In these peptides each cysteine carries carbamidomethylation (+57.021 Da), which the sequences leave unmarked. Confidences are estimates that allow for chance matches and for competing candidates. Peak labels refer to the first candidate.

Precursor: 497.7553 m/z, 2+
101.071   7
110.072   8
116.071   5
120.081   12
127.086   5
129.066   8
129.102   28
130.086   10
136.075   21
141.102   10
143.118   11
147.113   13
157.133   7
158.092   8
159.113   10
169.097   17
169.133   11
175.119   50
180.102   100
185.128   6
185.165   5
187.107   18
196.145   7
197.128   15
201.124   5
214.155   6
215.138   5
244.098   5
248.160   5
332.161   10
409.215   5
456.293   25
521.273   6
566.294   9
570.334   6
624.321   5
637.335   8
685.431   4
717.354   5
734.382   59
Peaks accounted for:
m/z 136.075: Imm-Y
m/z 158.092: y1-NH3
m/z 175.119: y1
m/z 197.128: b2-CH4SO
m/z 332.161: int. PAY
m/z 566.294: y4
m/z 637.335: y5
m/z 717.354: y6-NH3
m/z 734.382: y6
Top hit: LM(+15.99)PAYLDR [99%]
Mods: oxidation on M2 | Calculated mass: 993.4954 Da | Share of listed intensity explained: 33% | Bond coverage: 4 of 7 | Source protein: assimilatory sulfite reductase (ferredoxin) (PHATRDRAFT_24374, B7FRM6) | Species: Phaeodactylum tricornutum | Measured neutral mass: 993.496 Da | Stretches of unproven order: L1-M2, Y5-D7

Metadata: The sample was taken from Phaeodactylum tricornutum. The sample: strain: Pt1 CCMP2561; material: cells; time: 7 days. Digested with trypsin. Acquisition details: instrument Q Exactive HF, fragmentation HCD.